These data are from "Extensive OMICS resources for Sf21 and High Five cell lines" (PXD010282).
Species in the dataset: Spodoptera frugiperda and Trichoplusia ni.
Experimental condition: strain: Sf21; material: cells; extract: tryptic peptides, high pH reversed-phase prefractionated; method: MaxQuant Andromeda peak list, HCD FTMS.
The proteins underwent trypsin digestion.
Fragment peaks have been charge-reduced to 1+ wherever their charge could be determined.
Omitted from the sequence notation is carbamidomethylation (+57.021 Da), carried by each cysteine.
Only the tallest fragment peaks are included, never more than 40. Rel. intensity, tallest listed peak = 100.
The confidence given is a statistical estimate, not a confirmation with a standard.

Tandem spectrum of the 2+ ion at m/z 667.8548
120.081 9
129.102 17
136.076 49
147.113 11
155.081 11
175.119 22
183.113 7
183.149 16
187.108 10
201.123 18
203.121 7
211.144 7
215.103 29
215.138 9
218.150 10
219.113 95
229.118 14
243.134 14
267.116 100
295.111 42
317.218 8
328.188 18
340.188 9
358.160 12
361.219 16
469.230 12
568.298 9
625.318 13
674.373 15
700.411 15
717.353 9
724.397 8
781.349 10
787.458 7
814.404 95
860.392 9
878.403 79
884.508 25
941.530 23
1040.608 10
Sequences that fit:
  YMVGPIEEVVAK (confidence 99%)
Molecular formula: C61H99N13O18S | Calculated monoisotopic mass: 1333.6952 Da | Observed mass: 1333.695 Da | Stretches of unproven order: Y1-M2, E7-V9
Labelled peaks:
120.081 9 unknown
129.102 17 y1-H2O
136.076 49 imm. Y
147.113 11 y1
155.081 11 unknown
175.119 22 unknown
183.113 7 unknown
183.149 16 unknown
187.108 10 unknown
201.123 18 y2-NH3
203.121 7 unknown
211.144 7 unknown
215.103 29 unknown
215.138 9 unknown
218.150 10 y2
219.113 95 unknown
229.118 14 unknown
243.134 14 unknown
267.116 100 a2
295.111 42 b2
317.218 8 y3
328.188 18 int EVV
340.188 9 int PIE
358.160 12 int EEV
361.219 16 unknown
469.230 12 int PIEE
568.298 9 int PIEEV
625.318 13 unknown
674.373 15 y6
700.411 15 unknown
717.353 9 unknown
724.397 8 unknown
781.349 10 unknown
787.458 7 y7
814.404 95 unknown
860.392 9 unknown
878.403 79 unknown
884.508 25 y8
941.530 23 y9
1040.608 10 y10